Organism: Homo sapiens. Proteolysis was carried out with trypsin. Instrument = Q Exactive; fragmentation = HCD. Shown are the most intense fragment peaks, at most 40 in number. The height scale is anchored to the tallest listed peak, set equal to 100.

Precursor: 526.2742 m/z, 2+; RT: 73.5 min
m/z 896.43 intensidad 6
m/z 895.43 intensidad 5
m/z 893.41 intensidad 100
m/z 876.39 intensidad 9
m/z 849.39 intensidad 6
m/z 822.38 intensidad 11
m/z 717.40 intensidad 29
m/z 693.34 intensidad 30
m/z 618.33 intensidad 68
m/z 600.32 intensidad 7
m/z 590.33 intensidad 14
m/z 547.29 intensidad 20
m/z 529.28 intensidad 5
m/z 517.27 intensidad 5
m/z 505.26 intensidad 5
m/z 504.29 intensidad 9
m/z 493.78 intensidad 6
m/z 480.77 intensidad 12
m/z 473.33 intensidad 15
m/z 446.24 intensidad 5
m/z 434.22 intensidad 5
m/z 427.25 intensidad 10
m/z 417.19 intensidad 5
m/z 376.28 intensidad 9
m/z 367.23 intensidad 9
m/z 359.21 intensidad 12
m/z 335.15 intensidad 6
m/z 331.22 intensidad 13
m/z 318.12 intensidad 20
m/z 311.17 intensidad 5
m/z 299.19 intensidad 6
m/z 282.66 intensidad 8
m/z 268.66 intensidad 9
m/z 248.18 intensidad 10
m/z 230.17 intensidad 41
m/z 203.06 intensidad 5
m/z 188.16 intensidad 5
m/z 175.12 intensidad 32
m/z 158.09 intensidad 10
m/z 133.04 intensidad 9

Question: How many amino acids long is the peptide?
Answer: 7 residues in total.

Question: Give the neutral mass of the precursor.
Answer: The calculation (m/z − 1.00728) × 2 returns 1050.534 Da.

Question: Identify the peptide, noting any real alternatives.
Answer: [TMT6plex]-ESTAVC[Carbamidomethyl]R (confident)

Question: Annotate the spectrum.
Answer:
* 133.04 = imm(C(cam))
* 158.09 = y1-NH3
* 175.12 = y1
* 230.17 = intact tag
* 318.12 = y2-NH3
* 331.22 = a1
* 335.15 = y2
* 359.21 = b1
* 417.19 = y3-NH3
* 434.22 = y3
* 446.24 = b2
* 505.26 = y4
* 517.27 = parent-H2O^2
* 529.28 = b3-H2O
* 547.29 = b3
* 590.33 = a4
* 600.32 = b4-H2O
* 618.33 = b4
* 693.34 = y6
* 717.40 = b5